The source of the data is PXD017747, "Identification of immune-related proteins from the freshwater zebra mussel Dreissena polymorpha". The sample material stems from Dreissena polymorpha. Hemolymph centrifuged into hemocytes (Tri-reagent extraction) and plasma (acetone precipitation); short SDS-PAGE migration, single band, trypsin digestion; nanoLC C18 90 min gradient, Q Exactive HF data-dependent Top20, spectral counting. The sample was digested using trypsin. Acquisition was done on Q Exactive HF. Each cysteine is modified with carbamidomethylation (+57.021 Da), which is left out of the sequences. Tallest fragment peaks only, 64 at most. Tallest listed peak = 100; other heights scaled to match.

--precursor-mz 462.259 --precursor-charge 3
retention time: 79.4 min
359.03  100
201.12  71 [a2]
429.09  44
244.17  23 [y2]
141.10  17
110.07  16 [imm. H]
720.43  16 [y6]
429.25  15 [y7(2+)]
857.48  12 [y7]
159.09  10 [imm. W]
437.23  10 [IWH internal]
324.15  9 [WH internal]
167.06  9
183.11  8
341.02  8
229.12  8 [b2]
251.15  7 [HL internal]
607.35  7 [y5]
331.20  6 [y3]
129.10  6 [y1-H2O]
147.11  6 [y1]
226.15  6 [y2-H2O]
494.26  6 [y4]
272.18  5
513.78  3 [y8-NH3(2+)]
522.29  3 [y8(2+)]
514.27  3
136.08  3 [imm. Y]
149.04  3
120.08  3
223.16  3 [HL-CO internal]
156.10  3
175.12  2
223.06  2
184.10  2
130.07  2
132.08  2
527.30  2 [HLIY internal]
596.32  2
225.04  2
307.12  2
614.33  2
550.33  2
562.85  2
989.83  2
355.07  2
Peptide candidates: {"DLIWHLIYSPK": 0.99}
PTMs: none
Formula: C68H101N15O16
Monoisotopic mass: 1383.7551 Da
Explained intensity: 52%
Protein's organism: Dreissena polymorpha
Residues whose order the peaks leave open: D1-L2